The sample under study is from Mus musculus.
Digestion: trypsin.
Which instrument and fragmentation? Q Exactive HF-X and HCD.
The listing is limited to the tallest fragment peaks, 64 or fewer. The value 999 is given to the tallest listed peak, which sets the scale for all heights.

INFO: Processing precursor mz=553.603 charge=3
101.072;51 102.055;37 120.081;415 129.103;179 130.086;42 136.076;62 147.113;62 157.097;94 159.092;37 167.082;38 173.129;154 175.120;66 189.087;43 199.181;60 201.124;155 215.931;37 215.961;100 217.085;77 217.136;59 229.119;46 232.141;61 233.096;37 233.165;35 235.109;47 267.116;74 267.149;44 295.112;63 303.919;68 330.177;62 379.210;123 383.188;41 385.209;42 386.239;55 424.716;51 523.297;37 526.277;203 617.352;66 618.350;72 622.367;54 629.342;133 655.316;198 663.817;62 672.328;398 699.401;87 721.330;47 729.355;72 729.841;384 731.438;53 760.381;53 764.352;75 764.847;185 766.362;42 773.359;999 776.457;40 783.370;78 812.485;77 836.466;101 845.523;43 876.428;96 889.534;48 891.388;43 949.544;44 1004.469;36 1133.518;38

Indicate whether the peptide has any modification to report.
No modifications to list.

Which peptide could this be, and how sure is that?
ISDGREAFQEFFGR
Assignment confidence: confident, 99%

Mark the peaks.
imm(Q) (101.072), imm(E) (102.055), imm(F) (120.081), a2 (173.129), y1 (175.120), b2 (201.124), y2 (232.141), y3 (379.210), y6-H2O 2+ (383.188), y4 (526.277), y5 (655.316), y11-NH3 2+ (663.817), y11 2+ (672.328), y12-NH3 2+ (721.330), b7 (729.355), y12 2+ (729.841), y13-H2O 2+ (764.352), y13-NH3 2+ (764.847), y6-NH3 (766.362), y13 2+ (773.359), y6 (783.370), b8 (876.428), b9 (1004.469), b10 (1133.518)

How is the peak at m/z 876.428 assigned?
The identity of the m/z 876.428 peak is b8: the first 8 residues (ISDGREAF), charge 1+.

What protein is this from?
Serum amyloid A-1 protein (Saa1, P05366), residues 76 to 89 (shared; other genes: 1).

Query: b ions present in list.
b2, b7, b8, b9 and b10.

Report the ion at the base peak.
Ion: y13 2+. m/z: 773.359. Corresponds to the last 13 residues (SDGREAFQEFFGR), charge 2+.